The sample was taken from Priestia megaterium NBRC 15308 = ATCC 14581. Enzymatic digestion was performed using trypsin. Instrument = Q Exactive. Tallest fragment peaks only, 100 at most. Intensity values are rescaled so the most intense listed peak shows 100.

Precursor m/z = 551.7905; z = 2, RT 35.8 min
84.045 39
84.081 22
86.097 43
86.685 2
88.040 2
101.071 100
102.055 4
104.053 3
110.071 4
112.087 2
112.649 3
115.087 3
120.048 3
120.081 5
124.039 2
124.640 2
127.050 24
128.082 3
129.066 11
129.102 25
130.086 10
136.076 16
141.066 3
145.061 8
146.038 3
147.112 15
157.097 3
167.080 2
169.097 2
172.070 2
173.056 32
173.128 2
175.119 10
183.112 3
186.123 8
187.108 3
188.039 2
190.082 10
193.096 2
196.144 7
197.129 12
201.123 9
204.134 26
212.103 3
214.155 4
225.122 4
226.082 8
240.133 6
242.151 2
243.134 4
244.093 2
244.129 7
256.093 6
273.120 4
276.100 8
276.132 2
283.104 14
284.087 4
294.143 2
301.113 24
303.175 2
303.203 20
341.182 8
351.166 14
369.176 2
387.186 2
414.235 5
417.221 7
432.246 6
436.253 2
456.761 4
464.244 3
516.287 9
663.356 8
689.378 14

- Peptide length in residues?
  Peptide length = 11 residues.

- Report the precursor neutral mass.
  1101.566 Da, obtained as 2 × (m/z − 1.00728).

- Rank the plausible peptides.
  #1 GDQIGSIEVGK, confident, 99%

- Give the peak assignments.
  imm. E-H2O (84.045), imm. K-NH3 (84.081), imm. L/I (86.097), imm. D (88.040), imm. Q (101.071), imm. E (102.055), y1-H2O (129.102), y1-NH3 (130.086), a2 (145.061), y1 (147.112), b2 (173.056), y2-H2O (186.123), y2-NH3 (187.108), y2 (204.134), a3 (273.120), b3-H2O (283.104), b3-NH3 (284.087), b3 (301.113), y3 (303.203), internal-GSIE (387.186), y4-H2O (414.235), y4 (432.246), y9-H2O++ (456.761), y7 (689.378)

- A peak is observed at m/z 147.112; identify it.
  The ion y1 gives the peak at m/z 147.112; it corresponds to the last residue (K), charge 1+.

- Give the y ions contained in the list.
  y1, y2, y3, y4 and y7.

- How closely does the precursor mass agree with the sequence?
  The deviation from the calculated m/z of 551.7906 is -0.1 ppm.

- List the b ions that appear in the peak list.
  b2 and b3.